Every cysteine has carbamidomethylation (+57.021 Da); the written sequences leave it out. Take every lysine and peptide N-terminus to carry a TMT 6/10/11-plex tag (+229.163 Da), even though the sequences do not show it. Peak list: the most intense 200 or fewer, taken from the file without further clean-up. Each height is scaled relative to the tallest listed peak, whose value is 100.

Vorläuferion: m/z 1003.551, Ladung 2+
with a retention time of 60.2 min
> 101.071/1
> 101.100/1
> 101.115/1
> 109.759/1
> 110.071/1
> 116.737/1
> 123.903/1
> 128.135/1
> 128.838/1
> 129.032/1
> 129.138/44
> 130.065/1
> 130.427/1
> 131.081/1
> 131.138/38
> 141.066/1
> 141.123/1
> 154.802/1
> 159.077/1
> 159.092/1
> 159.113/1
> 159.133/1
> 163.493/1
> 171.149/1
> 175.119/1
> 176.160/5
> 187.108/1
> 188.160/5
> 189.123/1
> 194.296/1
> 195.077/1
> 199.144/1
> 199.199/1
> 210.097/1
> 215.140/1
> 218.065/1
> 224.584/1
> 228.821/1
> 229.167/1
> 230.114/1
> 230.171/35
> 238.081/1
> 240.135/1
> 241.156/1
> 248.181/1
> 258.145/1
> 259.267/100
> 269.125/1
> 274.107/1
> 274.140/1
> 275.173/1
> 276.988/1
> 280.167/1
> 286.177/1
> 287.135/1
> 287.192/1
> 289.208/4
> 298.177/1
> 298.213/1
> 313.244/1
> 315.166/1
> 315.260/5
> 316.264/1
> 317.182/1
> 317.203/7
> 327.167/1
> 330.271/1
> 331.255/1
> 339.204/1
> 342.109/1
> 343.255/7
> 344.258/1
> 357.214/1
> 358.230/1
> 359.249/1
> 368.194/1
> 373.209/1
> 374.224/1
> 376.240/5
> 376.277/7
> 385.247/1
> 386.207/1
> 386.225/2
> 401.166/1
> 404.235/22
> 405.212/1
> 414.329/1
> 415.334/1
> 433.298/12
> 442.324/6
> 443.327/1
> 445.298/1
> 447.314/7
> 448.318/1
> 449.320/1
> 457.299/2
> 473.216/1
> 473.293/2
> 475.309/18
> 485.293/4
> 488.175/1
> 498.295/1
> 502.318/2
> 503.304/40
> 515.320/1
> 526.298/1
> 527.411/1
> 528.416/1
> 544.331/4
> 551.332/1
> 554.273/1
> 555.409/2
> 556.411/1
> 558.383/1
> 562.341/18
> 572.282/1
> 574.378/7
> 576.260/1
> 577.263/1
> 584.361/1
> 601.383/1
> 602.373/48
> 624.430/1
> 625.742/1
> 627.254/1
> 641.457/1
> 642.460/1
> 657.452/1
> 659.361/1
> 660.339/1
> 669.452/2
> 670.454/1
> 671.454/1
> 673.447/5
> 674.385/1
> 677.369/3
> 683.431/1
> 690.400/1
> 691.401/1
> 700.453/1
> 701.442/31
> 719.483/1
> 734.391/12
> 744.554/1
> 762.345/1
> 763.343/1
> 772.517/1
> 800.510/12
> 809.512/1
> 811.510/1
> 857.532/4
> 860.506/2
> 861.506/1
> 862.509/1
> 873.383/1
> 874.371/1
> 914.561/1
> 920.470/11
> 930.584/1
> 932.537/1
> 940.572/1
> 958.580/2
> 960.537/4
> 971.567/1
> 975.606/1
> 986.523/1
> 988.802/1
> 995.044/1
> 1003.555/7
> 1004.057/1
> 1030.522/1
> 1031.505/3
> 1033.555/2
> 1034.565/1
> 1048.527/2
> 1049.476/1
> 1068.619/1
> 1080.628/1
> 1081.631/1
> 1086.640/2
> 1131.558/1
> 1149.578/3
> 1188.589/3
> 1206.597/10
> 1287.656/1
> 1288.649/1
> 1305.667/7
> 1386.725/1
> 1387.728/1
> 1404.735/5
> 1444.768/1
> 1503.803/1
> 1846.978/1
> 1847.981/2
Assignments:
101.071: immonium Q
128.135: tag reporter
129.138: tag reporter
131.081: int. GT-CO
131.138: tag reporter
141.066: int. GT-H2O
159.077: int. GT
159.092: immonium W
159.113: int. SV-CO
171.149: int. VV-CO
187.108: int. SV
199.144: int. VV
230.114: int. TQ
230.171: cleaved tag
240.135: int. VGT-H2O
258.145: int. VGT
269.125: int. GTQ-H2O
286.177: int. SVV
287.135: int. GTQ
289.208: a1
298.213: int. VVV
317.203: b1
357.214: int. VVGT
359.249: y1-NH3
376.240: a2
376.277: y1
385.247: int. SVVV
386.207: int. VGTQ
386.225: b2-H2O
404.235: b2
433.298: y2
473.216: int. GTQW
475.309: a3
485.293: b3-H2O
503.304: b3
544.331: y3-H2O
562.341: y3
574.378: a4
584.361: b4-H2O
602.373: b4
659.361: y4-H2O
660.339: y4-NH3
673.447: a5
677.369: y4
683.431: b5-H2O
701.442: b5
734.391: y5
772.517: a6
800.510: b6
857.532: b7
920.470: y6
930.584: a8
940.572: b8-H2O
958.580: b8
995.044: precursor-NH3 2+
1003.555: precursor 2+
1004.057: precursor 2+ 13C
1030.522: y7-H2O
1031.505: y7-NH3
1048.527: y7
1068.619: b9-H2O
1086.640: b9
1131.558: y8-H2O
1149.578: y8
1188.589: y9-H2O
1206.597: y9
1287.656: y10-H2O
1288.649: y10-H2O 13C
1305.667: y10
1386.725: y11-H2O
1387.728: y11-H2O 13C
1404.735: y11
1444.768: b12
1503.803: y12
Potential peptides:
* SSVVVVGTQWGDEGK | 99%
Mods: only the fixed ones
Molecular formula: C83[13C]8H146N20[15N]2O28
Calculated monoisotopic mass: 2005.0886 Da
Backbone bonds with an ion: 14 of 14
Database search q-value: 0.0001
Source protein: Adenylosuccinate synthetase (purA, P29726)
Location: 2-16
Observed mass: 2005.087 Da

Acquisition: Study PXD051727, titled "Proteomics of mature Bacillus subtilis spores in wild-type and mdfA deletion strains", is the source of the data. Species of origin: Bacillus subtilis PY79. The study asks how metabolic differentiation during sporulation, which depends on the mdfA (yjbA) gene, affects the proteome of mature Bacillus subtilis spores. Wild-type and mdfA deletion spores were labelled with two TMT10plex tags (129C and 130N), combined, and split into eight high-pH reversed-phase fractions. Recorded for this sample: strain: PY79; material: mature spores; extract: high pH reversed-phase peptide fraction; fraction: 4. Proteolysis: trypsin. Spectrometer: Orbitrap Fusion.